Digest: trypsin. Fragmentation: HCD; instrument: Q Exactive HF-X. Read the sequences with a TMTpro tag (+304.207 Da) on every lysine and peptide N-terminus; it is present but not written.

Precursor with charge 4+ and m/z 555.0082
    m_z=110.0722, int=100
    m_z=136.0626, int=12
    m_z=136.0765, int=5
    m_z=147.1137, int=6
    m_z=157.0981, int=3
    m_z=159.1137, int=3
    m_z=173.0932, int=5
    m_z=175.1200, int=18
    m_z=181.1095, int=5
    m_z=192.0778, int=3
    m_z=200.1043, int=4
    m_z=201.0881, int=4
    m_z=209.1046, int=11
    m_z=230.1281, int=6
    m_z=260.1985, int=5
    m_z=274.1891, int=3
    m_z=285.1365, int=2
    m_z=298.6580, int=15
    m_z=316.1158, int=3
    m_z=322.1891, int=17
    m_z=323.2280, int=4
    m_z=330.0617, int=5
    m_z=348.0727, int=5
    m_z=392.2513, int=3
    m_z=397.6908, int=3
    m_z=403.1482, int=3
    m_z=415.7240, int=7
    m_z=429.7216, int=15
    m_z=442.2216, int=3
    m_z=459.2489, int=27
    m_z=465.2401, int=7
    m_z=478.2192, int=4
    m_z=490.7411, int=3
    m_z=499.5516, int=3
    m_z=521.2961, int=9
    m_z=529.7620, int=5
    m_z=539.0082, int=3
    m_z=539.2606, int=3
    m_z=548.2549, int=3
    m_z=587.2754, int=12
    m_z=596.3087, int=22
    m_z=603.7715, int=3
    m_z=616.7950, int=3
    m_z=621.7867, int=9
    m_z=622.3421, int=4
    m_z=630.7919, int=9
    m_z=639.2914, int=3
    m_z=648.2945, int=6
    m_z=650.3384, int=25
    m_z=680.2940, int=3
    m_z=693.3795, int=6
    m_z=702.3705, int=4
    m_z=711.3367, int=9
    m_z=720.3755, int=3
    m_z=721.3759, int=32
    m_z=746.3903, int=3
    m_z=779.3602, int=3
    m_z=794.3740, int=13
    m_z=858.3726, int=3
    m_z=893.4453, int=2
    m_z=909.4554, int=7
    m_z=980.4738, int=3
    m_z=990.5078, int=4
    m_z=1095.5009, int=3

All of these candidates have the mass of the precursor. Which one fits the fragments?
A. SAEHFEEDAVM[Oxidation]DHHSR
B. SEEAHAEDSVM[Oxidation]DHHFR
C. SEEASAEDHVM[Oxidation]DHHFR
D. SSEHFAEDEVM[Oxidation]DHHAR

SEEAHAEDSVM[Oxidation]DHHFR, option B.

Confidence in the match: confident, 99%
Matched peaks: 110.0722 = immonium H | 721.3759 = b4+ | 459.2489 = y3+ | 650.3384 = b3+ | 596.3087 = y4+ | 175.1200 = y1+ | 322.1891 = y2+ | 429.7216 = b5++ | 298.6580 = y4++ | 794.3740 = y6-CH4SO+ | 587.2754 = b8++ | 209.1046 = AH internal | 621.7867 = b9-H2O++ | 521.2961 = b2+ | 711.3367 = y5+ | 630.7919 = b9++ | 465.2401 = b6++ | 648.2945 = y11-CH4SO++ | 693.3795 = a4+ | 230.1281 = y3++ | 181.1095 = AH-CO internal | 529.7620 = b7++ | 173.0932 = EA-CO internal | 201.0881 = EA internal | 622.3421 = a3+ | 392.2513 = b1+ | 539.2606 = p-CH4SO++++ M+1 | 858.3726 = y6+ | 980.4738 = y8-CH4SO+ | 316.1158 = AED internal | 680.2940 = y11++ | 1095.5009 = y9-CH4SO+ | 442.2216 = y3-NH3+ | 403.1482 = AEDS internal | 539.0082 = p-CH4SO++++ | 499.5516 = y12+++ | 285.1365 = HF internal | 893.4453 = y7-CH4SO+